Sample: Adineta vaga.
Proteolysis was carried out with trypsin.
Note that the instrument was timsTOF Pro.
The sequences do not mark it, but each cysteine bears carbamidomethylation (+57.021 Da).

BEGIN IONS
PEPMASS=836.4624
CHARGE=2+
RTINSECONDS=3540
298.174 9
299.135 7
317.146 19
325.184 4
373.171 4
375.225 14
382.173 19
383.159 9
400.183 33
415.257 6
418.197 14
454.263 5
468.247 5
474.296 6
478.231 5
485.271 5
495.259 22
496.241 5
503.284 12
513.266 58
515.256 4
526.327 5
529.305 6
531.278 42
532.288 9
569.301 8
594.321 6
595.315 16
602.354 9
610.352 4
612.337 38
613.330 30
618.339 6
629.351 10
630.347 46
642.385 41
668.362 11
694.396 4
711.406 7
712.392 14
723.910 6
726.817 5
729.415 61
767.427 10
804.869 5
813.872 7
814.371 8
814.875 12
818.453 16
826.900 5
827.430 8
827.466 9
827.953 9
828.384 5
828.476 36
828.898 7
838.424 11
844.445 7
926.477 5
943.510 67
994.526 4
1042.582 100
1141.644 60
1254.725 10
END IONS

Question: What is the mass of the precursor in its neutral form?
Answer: 1670.910 Da, i.e. (m/z − 1.00728) × 2.

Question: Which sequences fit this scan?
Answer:
- TNTTLVVDVSPAVVEK | secure, 99%

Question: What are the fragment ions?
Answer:
  299.135 b3-H2O
  317.146 b3
  375.225 y3
  400.183 b4-H2O
  415.257 internal-TTLV
  418.197 b4
  474.296 y4
  503.284 a5
  513.266 b5-H2O
  531.278 b5
  602.354 a6
  612.337 b6-H2O
  630.347 b6
  642.385 y6
  711.406 b7-H2O
  712.392 b7-NH3
  729.415 b7
  827.466 parent-H2O(2+)
  827.953 parent-NH3(2+)
  828.476 y8
  844.445 b8
  926.477 b9-NH3
  943.510 b9
  1042.582 y10
  1141.644 y11
  1254.725 y12

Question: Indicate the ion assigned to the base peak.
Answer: The peak at m/z 1042.582 comes from y10, that is, the last 10 residues (VDVSPAVVEK), charge 1+.

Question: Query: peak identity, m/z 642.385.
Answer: Ion y6 is the peak at m/z 642.385: the last 6 residues (PAVVEK), charge 1+.

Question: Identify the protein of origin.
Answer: Ubiquitin carboxyl-terminal hydrolase (EDS130_LOCUS7752, A0A813X4X9, Adineta ricciae), residues 639 to 654 (not unique: other genes encoding it, 1).